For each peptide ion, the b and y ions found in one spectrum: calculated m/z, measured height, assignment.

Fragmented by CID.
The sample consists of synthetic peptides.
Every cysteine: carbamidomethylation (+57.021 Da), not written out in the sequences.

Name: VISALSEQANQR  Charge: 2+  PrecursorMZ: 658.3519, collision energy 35
832.39 / 100.0 <y7>
417.22 / 54.0 <y3>
488.26 / 38.0 <y4>
616.32 / 37.0 <y5>
745.36 / 33.0 <y6>
899.48 / 33.0 <b9>
1103.54 / 30.0 <y10>
484.31 / 29.0 <b5>
552.28 / 29.0 <y10(2+)>
945.47 / 24.0 <y8>
371.23 / 22.0 <b4>
828.45 / 19.0 <b8>
303.18 / 11.0 <y2>
1141.58 / 11.0 <b11>
700.39 / 10.0 <b7>
1013.53 / 10.0 <b10>
1016.51 / 9.0 <y9>
571.34 / 8.0 <b6>
213.16 / 5.0 <b2>
300.19 / 5.0 <b3>
473.24 / 4.0 <y8(2+)>
608.82 / 3.0 <y11(2+)>
508.76 / 2.0 <y9(2+)>

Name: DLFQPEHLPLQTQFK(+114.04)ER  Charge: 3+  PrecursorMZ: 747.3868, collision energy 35
868.96 / 100.0 <y13(2+)>
693.37 / 20.0 <y4>
922.47 / 12.0 <y6>
546.30 / 9.0 <y3>
659.84 / 7.0 <b11(2+)>
821.43 / 7.0 <y5>
1006.52 / 7.0 <y15(2+)>
376.19 / 6.0 <b3>
630.84 / 6.0 <y9(2+)>
710.37 / 6.0 <b12(2+)>
980.48 / 6.0 <b8>
461.74 / 4.0 <y6(2+)>
504.25 / 4.0 <b4>
687.38 / 4.0 <y10(2+)>
1260.67 / 4.0 <y9>
730.34 / 3.0 <b6>
755.91 / 3.0 <y11(2+)>
847.93 / 3.0 <b14(2+)>
932.99 / 3.0 <y14(2+)>
1033.52 / 3.0 <b16(2+)>
1050.53 / 3.0 <y7>
1190.62 / 3.0 <b10>
229.12 / 2.0 <b2>
304.16 / 2.0 <y2>
539.27 / 2.0 <b9(2+)>
595.81 / 2.0 <b10(2+)>
774.40 / 2.0 <b13(2+)>
1318.68 / 2.0 <b11>
525.77 / 1.0 <y7(2+)>
582.31 / 1.0 <y8(2+)>
867.40 / 1.0 <b7>
969.00 / 1.0 <b15(2+)>

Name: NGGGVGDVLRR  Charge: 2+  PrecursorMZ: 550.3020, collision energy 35
543.37 / 100.0 <y4>
925.48 / 33.3 <b10>
175.12 / 23.8 <y1>
464.77 / 23.8 <y9(2+)>
286.11 / 19.0 <b4>
493.28 / 19.0 <y10(2+)>
444.30 / 16.7 <y3>
436.26 / 11.9 <y8(2+)>
715.42 / 9.5 <y6>
229.09 / 7.1 <b3>
358.21 / 7.1 <y6(2+)>
385.18 / 7.1 <b5>
407.75 / 7.1 <y7(2+)>
656.30 / 7.1 <b8>
172.07 / 4.8 <b2>
329.70 / 4.8 <y5(2+)>
557.23 / 4.8 <b7>
658.40 / 4.8 <y5>
331.22 / 2.4 <y2>
442.20 / 2.4 <b6>

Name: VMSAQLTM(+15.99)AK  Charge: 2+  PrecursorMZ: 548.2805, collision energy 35
865.44 / 100.0 <y8>
466.23 / 22.0 <y4>
707.38 / 19.0 <y6>
231.12 / 18.0 <b2>
579.32 / 17.0 <y5>
630.33 / 15.0 <b6>
365.19 / 13.0 <y3>
778.41 / 11.0 <y7>
433.23 / 8.0 <y8(2+)>
517.24 / 8.0 <b5>
878.41 / 8.0 <b8>
498.75 / 7.0 <y9(2+)>
318.15 / 6.0 <b3>
218.15 / 5.0 <y2>
731.38 / 4.0 <b7>
949.45 / 4.0 <b9>
389.19 / 3.0 <b4>
354.19 / 2.0 <y6(2+)>
996.49 / 2.0 <y9>

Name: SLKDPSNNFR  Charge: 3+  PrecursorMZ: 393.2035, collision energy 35
489.24 / 100.0 <y8(2+)>
550.27 / 13.0 <y4>
201.12 / 12.0 <b2>
436.23 / 9.0 <y3>
314.67 / 7.0 <b6(2+)>
275.64 / 5.0 <y4(2+)>
322.19 / 4.0 <y2>
367.68 / 4.0 <y6(2+)>
371.69 / 3.0 <b7(2+)>
444.25 / 3.0 <b4>
545.79 / 3.0 <y9(2+)>
428.71 / 2.0 <b8(2+)>
628.33 / 2.0 <b6>
425.20 / 1.0 <y7(2+)>

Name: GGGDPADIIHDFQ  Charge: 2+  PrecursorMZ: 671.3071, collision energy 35
1055.52 / 100.0 <y9>
528.26 / 99.0 <y9(2+)>
1195.54 / 78.0 <b12>
659.31 / 60.0 <y5>
546.23 / 51.0 <y4>
933.44 / 49.0 <b10>
772.40 / 37.0 <y6>
796.38 / 37.0 <b9>
598.27 / 36.0 <b12(2+)>
887.43 / 35.0 <y7>
570.22 / 31.0 <b7>
683.30 / 30.0 <b8>
287.10 / 29.0 <b4>
455.19 / 20.0 <b6>
614.29 / 20.0 <y11(2+)>
1048.47 / 16.0 <b11>
585.77 / 15.0 <y10(2+)>
958.46 / 15.0 <y8>
642.80 / 13.0 <y12(2+)>
294.14 / 9.0 <y2>
524.74 / 7.0 <b11(2+)>
384.15 / 4.0 <b5>
409.17 / 4.0 <y3>
479.74 / 3.0 <y8(2+)>
467.22 / 1.0 <b10(2+)>

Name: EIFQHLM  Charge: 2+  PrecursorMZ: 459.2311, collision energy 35
338.17 / 100.0 <y5(2+)>
675.33 / 32.0 <y5>
400.20 / 28.0 <y3>
528.26 / 25.0 <y4>
243.13 / 12.0 <b2>
150.06 / 8.0 <y1>
263.14 / 4.0 <y2>
328.16 / 3.0 <b5(2+)>
768.40 / 3.0 <b6>
394.71 / 2.0 <y6(2+)>
390.20 / 1.0 <b3>

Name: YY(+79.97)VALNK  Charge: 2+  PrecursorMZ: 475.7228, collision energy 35
544.35 / 100.0 <y5>
407.10 / 80.0 <b2>
445.28 / 33.0 <y4>
577.21 / 25.0 <b4>
506.17 / 24.0 <b3>
787.38 / 23.0 <y6>
374.24 / 20.0 <y3>
261.16 / 16.0 <y2>
690.29 / 16.0 <b5>
804.33 / 5.0 <b6>
147.11 / 4.0 <y1>

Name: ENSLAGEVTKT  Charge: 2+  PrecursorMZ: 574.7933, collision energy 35
634.34 / 100.0 <y6>
705.38 / 79.2 <y7>
515.25 / 58.4 <b5>
448.28 / 40.3 <y4>
901.43 / 27.3 <b9>
349.21 / 23.4 <y3>
905.49 / 22.1 <y9>
248.16 / 18.2 <y2>
800.38 / 15.6 <b8>
701.31 / 14.3 <b7>
818.46 / 14.3 <y8>
331.12 / 13.0 <b3>
444.21 / 10.4 <b4>
1029.52 / 7.8 <b10>
244.09 / 6.5 <b2>
409.73 / 5.2 <y8(2+)>
453.25 / 2.6 <y9(2+)>
577.32 / 2.6 <y5>

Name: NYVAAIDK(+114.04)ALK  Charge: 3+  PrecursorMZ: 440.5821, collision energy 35
521.82 / 100.0 <y9(2+)>
472.28 / 32.0 <y8(2+)>
278.11 / 13.0 <b2>
603.35 / 12.0 <y10(2+)>
401.25 / 8.0 <y6(2+)>
377.18 / 7.0 <b3>
688.40 / 7.0 <y5>
260.20 / 5.0 <y2>
573.37 / 5.0 <y4>
147.11 / 4.0 <y1>
331.23 / 4.0 <y3>
344.70 / 4.0 <y5(2+)>
519.26 / 4.0 <b5>
530.77 / 3.0 <b9(2+)>
287.19 / 2.0 <y4(2+)>
587.32 / 2.0 <b10(2+)>
632.34 / 2.0 <b6>
801.48 / 1.0 <y6>
872.52 / 1.0 <y7>

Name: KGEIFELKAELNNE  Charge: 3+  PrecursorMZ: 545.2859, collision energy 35
743.90 / 100.0 <b13(2+)>
686.88 / 43.0 <b12(2+)>
629.86 / 41.0 <b11(2+)>
573.31 / 38.0 <b10(2+)>
473.27 / 25.0 <b8(2+)>
704.36 / 23.0 <b6>
817.41 / 17.0 <y7>
489.23 / 11.0 <y4>
508.79 / 11.0 <b9(2+)>
262.10 / 10.0 <y2>
409.21 / 10.0 <y7(2+)>
575.32 / 10.0 <b5>
428.25 / 8.0 <b4>
530.27 / 8.0 <y9(2+)>
376.15 / 7.0 <y3>
689.31 / 7.0 <y6>
724.87 / 7.0 <y12(2+)>
753.38 / 7.0 <y13(2+)>
352.68 / 5.0 <b6(2+)>
465.75 / 4.0 <y8(2+)>
618.27 / 4.0 <y5>
660.35 / 4.0 <y11(2+)>
945.54 / 4.0 <b8>
603.80 / 3.0 <y10(2+)>
288.16 / 2.0 <b5(2+)>
315.17 / 2.0 <b3>
186.12 / 1.0 <b2>

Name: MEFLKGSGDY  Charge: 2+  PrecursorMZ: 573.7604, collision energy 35
886.43 / 100.0 <y8>
261.09 / 40.0 <b2>
739.36 / 25.0 <y7>
626.28 / 23.0 <y6>
408.16 / 17.0 <b3>
965.44 / 17.0 <b9>
483.22 / 16.0 <b9(2+)>
521.24 / 14.0 <b4>
498.18 / 13.0 <y5>
1015.47 / 13.0 <y9>
793.39 / 9.0 <b7>
182.08 / 6.0 <y1>
649.34 / 5.0 <b5>
443.72 / 4.0 <y8(2+)>
850.41 / 4.0 <b8>
354.13 / 3.0 <y3>
297.11 / 2.0 <y2>
706.36 / 2.0 <b6>

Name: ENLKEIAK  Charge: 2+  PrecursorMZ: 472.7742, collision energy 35
701.46 / 100.0 <y6>
408.25 / 73.7 <y7(2+)>
798.44 / 71.0 <b7>
244.09 / 63.1 <b2>
331.23 / 44.7 <y3>
460.28 / 44.7 <y4>
588.37 / 44.7 <y5>
815.50 / 44.7 <y7>
147.11 / 31.6 <y1>
218.15 / 26.3 <y2>
351.23 / 18.4 <y6(2+)>
399.72 / 18.4 <b7(2+)>
243.14 / 13.2 <b4(2+)>
357.18 / 13.2 <b3>
614.31 / 13.2 <b5>
727.40 / 13.2 <b6>
230.64 / 7.9 <y4(2+)>
485.27 / 7.9 <b4>

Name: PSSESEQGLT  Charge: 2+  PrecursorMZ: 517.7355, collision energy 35
915.41 / 100.0 <b9>
617.24 / 34.8 <b6>
418.23 / 31.8 <y4>
802.32 / 31.8 <b8>
745.30 / 25.8 <b7>
401.17 / 22.7 <b4>
272.12 / 10.6 <b3>
634.30 / 10.6 <y6>
488.20 / 7.6 <b5>
290.17 / 6.1 <y3>
547.27 / 6.1 <y5>
233.15 / 1.5 <y2>
763.35 / 1.5 <y7>